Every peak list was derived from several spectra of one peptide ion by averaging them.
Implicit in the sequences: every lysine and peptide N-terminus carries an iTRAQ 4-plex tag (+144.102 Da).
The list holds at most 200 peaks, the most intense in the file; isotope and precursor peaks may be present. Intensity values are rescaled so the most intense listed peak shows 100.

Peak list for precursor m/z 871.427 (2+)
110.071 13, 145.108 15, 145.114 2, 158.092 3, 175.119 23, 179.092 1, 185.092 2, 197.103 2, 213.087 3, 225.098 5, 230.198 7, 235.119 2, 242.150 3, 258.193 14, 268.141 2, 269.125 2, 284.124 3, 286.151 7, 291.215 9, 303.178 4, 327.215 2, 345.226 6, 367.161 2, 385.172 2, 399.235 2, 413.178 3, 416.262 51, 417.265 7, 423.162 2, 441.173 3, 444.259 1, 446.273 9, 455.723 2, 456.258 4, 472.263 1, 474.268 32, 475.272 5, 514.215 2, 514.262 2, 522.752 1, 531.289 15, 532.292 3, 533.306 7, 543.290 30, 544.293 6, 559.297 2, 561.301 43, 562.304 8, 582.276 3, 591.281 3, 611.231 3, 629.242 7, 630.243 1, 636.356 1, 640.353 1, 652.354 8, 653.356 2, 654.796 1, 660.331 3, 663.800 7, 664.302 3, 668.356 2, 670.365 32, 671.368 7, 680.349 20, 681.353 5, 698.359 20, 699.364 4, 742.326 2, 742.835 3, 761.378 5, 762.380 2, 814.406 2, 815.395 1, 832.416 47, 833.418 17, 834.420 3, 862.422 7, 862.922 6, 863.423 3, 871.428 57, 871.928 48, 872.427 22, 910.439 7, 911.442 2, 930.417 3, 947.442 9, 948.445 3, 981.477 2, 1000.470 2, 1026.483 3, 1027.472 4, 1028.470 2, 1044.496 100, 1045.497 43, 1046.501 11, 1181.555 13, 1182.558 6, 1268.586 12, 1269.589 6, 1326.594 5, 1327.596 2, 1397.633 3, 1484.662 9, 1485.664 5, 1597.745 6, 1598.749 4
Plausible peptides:
* LSESHPDATEDLQR: firm, 99%
Mods: only the fixed ones; Intensity explained: 94%
Fragment ions: 110.07 imm H, 145.11 intact tag, 158.09 y1-NH3, 175.12 y1, 185.09 int PD-CO, 197.10 int SH-CO, 213.09 int PD, 225.10 int SH, 230.20 a1, 235.12 int HP, 242.15 int LQ, 258.19 b1, 284.12 int PDA, 286.15 y2-NH3, 303.18 y2, 327.22 b2-H2O, 345.23 b2, 385.17 int PDAT, 399.24 y3-NH3, 416.26 y3, 417.27 y3 isotope, 441.17 int SESH, 446.27 a3, 455.72 b7^2+, 456.26 b3-H2O, 474.27 b3, 475.27 b3 isotope, 514.22 int PDATE, 514.26 y4-NH3, 522.75 y9^2+, 531.29 y4, 532.29 y4 isotope, 533.31 a4, 543.29 b4-H2O, 544.29 b4-H2O isotope, 561.30 b4, 562.30 b4 isotope, 582.28 y10-H2O^2+, 591.28 y10^2+, 629.24 int PDATED, 630.24 int PDATED isotope, 654.80 b11-H2O^2+, 660.33 y5, 663.80 b11^2+, 664.30 b11^2+ isotope, 670.37 a5, 671.37 a5 isotope, 680.35 b5-H2O, 681.35 b5-H2O isotope, 698.36 b5, 699.36 b5 isotope, 742.84 y13^2+, 761.38 y6, 762.38 y6 isotope, 814.41 y7-H2O, 815.40 y7-NH3, 832.42 y7, 833.42 y7 isotope, 834.42 y7 2nd isotope, 862.42 parent-H2O^2+, 862.92 parent-H2O^2+ isotope, 863.42 parent-H2O^2+ 2nd isotope, 871.43 parent^2+, 871.93 parent^2+ isotope, 872.43 parent^2+ 2nd isotope, 910.44 b7, 911.44 b7 isotope, 930.42 y8-NH3, 947.44 y8, 948.45 y8 isotope, 981.48 b8, 1026.48 y9-H2O, 1027.47 y9-NH3, 1028.47 y9-NH3 isotope, 1044.50 y9, 1045.50 y9 isotope, 1046.50 y9 2nd isotope, 1181.56 y10, 1182.56 y10 isotope, 1268.59 y11, 1269.59 y11 isotope, 1326.59 b11, 1327.60 b11 isotope, 1397.63 y12, 1484.66 y13, 1485.66 y13 isotope

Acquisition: Sample species: Plasmodium falciparum. Fragmentation technique: HCD.